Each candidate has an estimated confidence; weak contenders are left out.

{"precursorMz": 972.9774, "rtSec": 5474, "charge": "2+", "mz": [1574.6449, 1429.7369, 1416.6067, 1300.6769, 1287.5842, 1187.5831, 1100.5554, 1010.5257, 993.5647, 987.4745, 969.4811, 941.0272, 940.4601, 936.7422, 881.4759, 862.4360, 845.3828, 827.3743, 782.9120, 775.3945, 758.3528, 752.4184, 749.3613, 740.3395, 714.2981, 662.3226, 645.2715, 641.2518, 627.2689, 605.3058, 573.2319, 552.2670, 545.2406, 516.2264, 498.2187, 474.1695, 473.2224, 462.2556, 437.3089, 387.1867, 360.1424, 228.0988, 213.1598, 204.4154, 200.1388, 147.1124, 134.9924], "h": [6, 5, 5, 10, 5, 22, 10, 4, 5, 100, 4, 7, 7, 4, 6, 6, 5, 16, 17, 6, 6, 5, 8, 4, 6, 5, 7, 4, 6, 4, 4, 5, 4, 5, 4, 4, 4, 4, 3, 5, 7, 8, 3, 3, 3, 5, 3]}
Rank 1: GDLTEELSIPDNAQDLSK (confident)
Mods: none; Elemental formula: C81H133N21O34; Theoretical neutral mass: 1943.9324 Da; Intensity explained: 62%; Source protein: Nucleolar pre-ribosomal-associated protein 2 (URB2, P47108); Neutral mass: 1943.940 Da
Ions assigned:
  147.1124 y1
  360.1424 int TEE
  387.1867 b4
  462.2556 y4
  473.2224 int LTEE
  498.2187 b5-H2O
  516.2264 b5
  627.2689 b6-H2O
  641.2518 int PDNAQD
  645.2715 b6
  740.3395 b7-H2O
  758.3528 b7
  775.3945 y7
  827.3743 b8-H2O
  845.3828 b8
  940.4601 b9-H2O
  987.4745 y9
  1100.5554 y10
  1187.5831 y11
  1300.6769 y12

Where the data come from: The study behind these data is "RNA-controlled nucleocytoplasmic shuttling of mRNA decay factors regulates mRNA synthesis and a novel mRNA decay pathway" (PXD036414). The sample originates from Saccharomyces cerevisiae. The study asks how nucleocytoplasmic shuttling of the yeast mRNA decay factor Xrn1, imported by the karyopherin Kap120 through two nuclear localization sequences, controls mRNA synthesis and decay. Proteomics runs profile the interactome of FLAG-tagged Xrn1 purified from yeast. The digest was prepared with trypsin. The measurements used Q Exactive as the mass spectrometer and HCD for fragmentation.